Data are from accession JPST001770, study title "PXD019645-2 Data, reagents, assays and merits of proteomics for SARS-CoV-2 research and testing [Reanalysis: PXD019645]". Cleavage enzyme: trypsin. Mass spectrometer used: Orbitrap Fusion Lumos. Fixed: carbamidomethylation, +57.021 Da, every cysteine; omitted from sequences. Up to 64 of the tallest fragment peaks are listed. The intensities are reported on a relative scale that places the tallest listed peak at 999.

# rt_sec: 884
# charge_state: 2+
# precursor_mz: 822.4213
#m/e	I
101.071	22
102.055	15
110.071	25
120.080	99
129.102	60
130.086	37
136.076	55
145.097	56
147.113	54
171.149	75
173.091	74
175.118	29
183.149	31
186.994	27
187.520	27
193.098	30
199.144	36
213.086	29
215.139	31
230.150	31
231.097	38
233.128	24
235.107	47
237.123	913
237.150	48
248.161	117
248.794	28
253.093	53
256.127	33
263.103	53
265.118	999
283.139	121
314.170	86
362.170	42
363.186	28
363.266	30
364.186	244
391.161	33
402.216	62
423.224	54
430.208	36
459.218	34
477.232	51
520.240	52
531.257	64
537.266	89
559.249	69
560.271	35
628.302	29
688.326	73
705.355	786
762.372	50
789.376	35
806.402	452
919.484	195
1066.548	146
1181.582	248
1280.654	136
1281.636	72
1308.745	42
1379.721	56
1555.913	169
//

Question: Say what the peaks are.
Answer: {"147.113": "y1", "423.224": "y3", "537.266": "y4", "705.355": "y6", "806.402": "y7", "919.484": "y8", "1066.548": "y9", "1181.582": "y10", "1280.654": "y11", "1379.721": "y12", "265.118": "b2", "364.186": "b3", "129.102": "y1-18", "130.086": "y1-17", "520.240": "y4-17", "688.326": "y6-17", "789.376": "y7-17", "560.271": "b5-18", "237.123": "a2", "171.149": "internal-VV-28", "199.144": "internal-VV", "215.139": "internal-IT", "235.107": "internal-DF-28", "263.103": "internal-DF", "283.139": "internal-PAN", "314.170": "internal-VVD", "362.170": "internal-VDF", "391.161": "internal-NFE", "430.208": "internal-PANF", "477.232": "internal-YVVD", "559.249": "internal-PANFE", "102.055": "imm E", "120.080": "imm F", "136.076": "imm Y"}

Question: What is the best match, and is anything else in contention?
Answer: TYVVDFITPANFEK
Estimated confidence: high, 99%
Runners-up: none close

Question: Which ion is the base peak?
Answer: m/z 265.118 = b2; the first 2 residues (TY), charge 1+.